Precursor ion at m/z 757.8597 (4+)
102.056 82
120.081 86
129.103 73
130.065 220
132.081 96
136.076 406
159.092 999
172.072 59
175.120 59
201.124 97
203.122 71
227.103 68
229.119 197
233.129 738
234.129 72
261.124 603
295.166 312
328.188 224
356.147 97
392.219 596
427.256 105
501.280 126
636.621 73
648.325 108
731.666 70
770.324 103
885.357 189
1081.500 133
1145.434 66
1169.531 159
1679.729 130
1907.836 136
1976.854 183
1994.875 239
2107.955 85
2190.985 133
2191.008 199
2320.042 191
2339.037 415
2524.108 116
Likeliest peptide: REHMTDDMEKPTHAIDSLTEWIPYI, 0.90
PTMs: none | Chemical formula: C133H202N34O43S2 | Precursor error: -0.3 ppm | Backbone bonds with an ion: 11 of 24 | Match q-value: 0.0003 | Source protein: 5'-nucleotidase YutF (yutF, O32125) | Protein positions: 232-256 | Observed mass: 3027.410 Da | Residues whose order the peaks leave open: R1-D6, M8-E9, K10-A14, I15-D16, T19-E20, Y24-I25
Fragment assignments:
295.166,y2+
392.219,y3+
770.324,b6+
885.357,b7+
1145.434,b9+
1679.729,b14+
1907.836,b16+
636.621,b16+++
1994.875,b17+
2107.955,b18+
1169.531,b20++
2524.108,b21+
1976.854,b17-H2O+
2190.985,b19-H2O+
2320.042,b20-H2O+
201.124,internal SL
229.119,internal ID
233.129,internal PY-CO
261.124,internal PY
102.056,immonium E
136.076,immonium Y
159.092,immonium W

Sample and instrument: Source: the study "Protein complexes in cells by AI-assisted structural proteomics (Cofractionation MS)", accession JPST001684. The analysed material came from Bacillus subtilis subsp. subtilis str. 168. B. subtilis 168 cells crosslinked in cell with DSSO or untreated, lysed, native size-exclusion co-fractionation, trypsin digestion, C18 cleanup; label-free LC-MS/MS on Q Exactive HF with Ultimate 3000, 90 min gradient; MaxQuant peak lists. Sample details: strain: 168. Protease for the digest: trypsin.